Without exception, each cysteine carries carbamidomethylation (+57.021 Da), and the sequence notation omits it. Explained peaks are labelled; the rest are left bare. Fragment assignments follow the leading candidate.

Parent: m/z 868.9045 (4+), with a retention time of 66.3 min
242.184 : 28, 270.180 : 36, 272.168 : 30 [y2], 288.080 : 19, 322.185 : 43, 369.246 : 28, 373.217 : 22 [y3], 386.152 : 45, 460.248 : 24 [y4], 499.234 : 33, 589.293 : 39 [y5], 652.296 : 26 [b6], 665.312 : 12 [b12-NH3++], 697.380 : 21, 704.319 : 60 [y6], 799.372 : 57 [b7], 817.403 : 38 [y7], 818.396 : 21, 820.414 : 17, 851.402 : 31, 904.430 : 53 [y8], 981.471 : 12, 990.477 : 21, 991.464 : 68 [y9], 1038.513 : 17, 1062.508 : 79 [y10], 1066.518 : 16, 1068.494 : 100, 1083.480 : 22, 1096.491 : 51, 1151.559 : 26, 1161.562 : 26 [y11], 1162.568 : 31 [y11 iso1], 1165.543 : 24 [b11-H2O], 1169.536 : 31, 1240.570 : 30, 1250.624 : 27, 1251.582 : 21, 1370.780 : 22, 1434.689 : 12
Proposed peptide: NTGHLEFPLSSYVM[+15.9949]AGSADNGFVASSIDESTPR
Reliability: probable
Mods: oxidation on M14
Theoretical neutral mass: 3471.5889 Da
Precursor mass error: +0.0 ppm
Share of listed intensity explained: 45%
Cleavages seen: 12 of 32
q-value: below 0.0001
From protein: Uncharacterized protein (PTTT1_LOCUS37578, A0A8J9SBM9)
Position in protein: 115-147
Protein's organism: Phaeodactylum tricornutum
Observed mass: 3471.589 Da
Residues the ladder does not order: N1-E6, P8-F22, P32-R33

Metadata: Organism: Phaeodactylum tricornutum. Recorded for this sample: material: cells. The protein sample was treated with trypsin for digestion. Spectra from Q Exactive Plus.